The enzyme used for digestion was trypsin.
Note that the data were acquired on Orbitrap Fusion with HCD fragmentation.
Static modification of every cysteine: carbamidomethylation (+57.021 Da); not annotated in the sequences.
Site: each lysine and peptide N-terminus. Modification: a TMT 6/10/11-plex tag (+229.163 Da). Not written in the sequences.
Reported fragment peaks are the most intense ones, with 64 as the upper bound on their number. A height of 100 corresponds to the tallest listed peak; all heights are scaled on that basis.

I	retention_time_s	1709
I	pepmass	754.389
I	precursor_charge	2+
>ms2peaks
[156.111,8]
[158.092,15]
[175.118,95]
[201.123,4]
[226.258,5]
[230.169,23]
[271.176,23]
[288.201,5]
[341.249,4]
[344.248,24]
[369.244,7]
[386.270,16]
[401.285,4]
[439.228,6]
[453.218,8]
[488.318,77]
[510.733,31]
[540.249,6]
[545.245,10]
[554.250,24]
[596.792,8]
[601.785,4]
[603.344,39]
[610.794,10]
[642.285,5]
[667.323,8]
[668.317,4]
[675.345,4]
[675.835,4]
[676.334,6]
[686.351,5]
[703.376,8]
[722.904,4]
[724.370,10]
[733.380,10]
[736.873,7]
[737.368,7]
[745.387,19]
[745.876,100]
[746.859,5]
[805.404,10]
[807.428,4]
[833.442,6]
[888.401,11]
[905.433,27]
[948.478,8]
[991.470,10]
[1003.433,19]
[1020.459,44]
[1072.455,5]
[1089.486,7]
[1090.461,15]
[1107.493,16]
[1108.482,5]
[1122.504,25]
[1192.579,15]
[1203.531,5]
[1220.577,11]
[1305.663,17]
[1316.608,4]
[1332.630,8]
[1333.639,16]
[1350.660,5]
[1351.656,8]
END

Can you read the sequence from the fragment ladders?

Taking the precursor at m/z 754.389 with its charge of 2+, we get a neutral mass of 1506.763 Da.

We read the y series from the C-terminus, starting from water plus a proton (19.018):
y1 175.118: +156.100 = R
y2 288.201: +113.083 = L/I
y3 401.285: +113.084 = L/I
y4 488.318: +87.033 = S
y5 603.344: +115.026 = D
y7 805.404: +202.060 = a mass that would fit A + M, or D + S
y? 991.470: +186.066 = a mass that would fit W, or A + D, or E + G
y? 1122.504: +131.034 = M
End of the y ladder to MH+: 385.27 = R with the terminal +229.16

Beginning at a proton (1.007), read the b ions from the N-terminus:
b1 386.270: +385.263 = R with the terminal +229.16
b? 703.376: +317.106 = a mass that would fit M + W
b? 905.433: +202.057 = a mass that would fit D + S
b? 1020.459: +115.026 = D
b? 1107.493: +87.034 = S
b? 1220.577: +113.084 = L/I
The last b ion falls 269.18 short of MH+ minus water, which corresponds to a mass that would fit L/I + R

These singly charged ions give only part of the sequence: RM(186.066 Da)(202.057 Da)DSLLR. L stands for leucine or isoleucine, which have the same mass.

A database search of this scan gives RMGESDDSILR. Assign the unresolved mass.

- GE: calculated 186.064, observed 186.066
- SD: calculated 202.059, observed 202.057
The whole peptide comes to 1506.766 Da, against 1506.763 measured.

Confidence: 0.99
Labelled peaks:
y1-17	158.092
y1	175.118
internal SI	201.123
whole tag	230.169
y2-17	271.176
y2	288.201
b1	386.270
y3	401.285
b6^2+	453.218
y4	488.318
b7^2+	510.733
b8-18^2+	545.245
b8^2+	554.250
b9-18^2+	601.785
y5	603.344
b9^2+	610.794
b4-17	686.351
b4	703.376
parent-18^2+	745.387
parent-17^2+	745.876
y7	805.404
b6-17	888.401
b6	905.433
y9	991.470
b7-17	1003.433
b7	1020.459
b8-18	1089.486
b8-17	1090.461
b8	1107.493
y10	1122.504
a9	1192.579
b9	1220.577